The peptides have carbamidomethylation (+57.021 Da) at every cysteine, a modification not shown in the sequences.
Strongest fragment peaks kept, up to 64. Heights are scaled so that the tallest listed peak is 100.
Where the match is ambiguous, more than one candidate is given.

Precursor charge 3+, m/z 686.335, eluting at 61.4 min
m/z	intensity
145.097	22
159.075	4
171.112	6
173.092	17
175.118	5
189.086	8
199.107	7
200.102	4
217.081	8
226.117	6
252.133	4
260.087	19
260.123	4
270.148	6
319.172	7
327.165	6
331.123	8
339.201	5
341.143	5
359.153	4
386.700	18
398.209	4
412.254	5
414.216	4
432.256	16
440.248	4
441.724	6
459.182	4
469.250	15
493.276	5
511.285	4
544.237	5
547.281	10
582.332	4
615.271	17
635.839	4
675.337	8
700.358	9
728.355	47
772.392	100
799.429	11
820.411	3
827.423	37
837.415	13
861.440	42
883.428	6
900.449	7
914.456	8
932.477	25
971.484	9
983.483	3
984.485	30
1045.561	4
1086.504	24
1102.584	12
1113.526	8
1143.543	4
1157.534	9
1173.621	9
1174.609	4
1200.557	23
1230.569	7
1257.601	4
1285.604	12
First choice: REEEALVSGDAQPQDLGSR, 99%
Modifications: none | Formula: C83H137N27O34 | Matched intensity: 58% | Cleavages seen: 14 of 18 | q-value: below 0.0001 | Protein match: E3 SUMO-protein ligase CBX4 (Cbx4, O55187) | Taxon: Mus musculus | Measured neutral mass: 2055.983 Da | Order not fixed by the main ion series: R1-E4, G17-S18
Identified fragments: 175.118 (y1), 319.172 (y3), 432.256 (y4), 547.281 (y5), 675.337 (y6), 772.392 (y7), 386.700 (y7^2+), 900.449 (y8), 1143.543 (y11), 1230.569 (y12), 544.237 (b4), 615.271 (b5), 728.355 (b6), 827.423 (b7), 414.216 (b7^2+), 914.456 (b8), 971.484 (b9), 1086.504 (b10), 1157.534 (b11), 1285.604 (b12), 883.428 (y8-17), 441.724 (y8-18^2+), 700.358 (a6), 799.429 (a7), 1257.601 (a12), 171.112 (int LG), 200.102 (int AQ), 226.117 (int QP), 260.087 (int SGD), 331.123 (int SGDA), 341.143 (int PQD), 359.153 (int VSGD)
Apparently also in the isolation window: TPAGLAPTNLSSSR [z=2] - 199.107 (b2), 327.165 (b4), 440.248 (b5), 511.285 (b6), 861.440 (y8), 932.477 (y9), 1045.561 (y10), 1102.584 (y11), 1173.621 (y12)

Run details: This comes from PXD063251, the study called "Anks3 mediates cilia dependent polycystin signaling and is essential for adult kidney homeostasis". The specimen is from Mus musculus. Conditions of this sample: strain: Pkd1 flox/flox; Pax8rtTA; TetOCre; material: primary kidney cell culture; extract: anti-Anks3 immunoprecipitate, 75 kDa gel band. The digesting enzyme was trypsin. Analysis was carried out on Q Exactive Plus.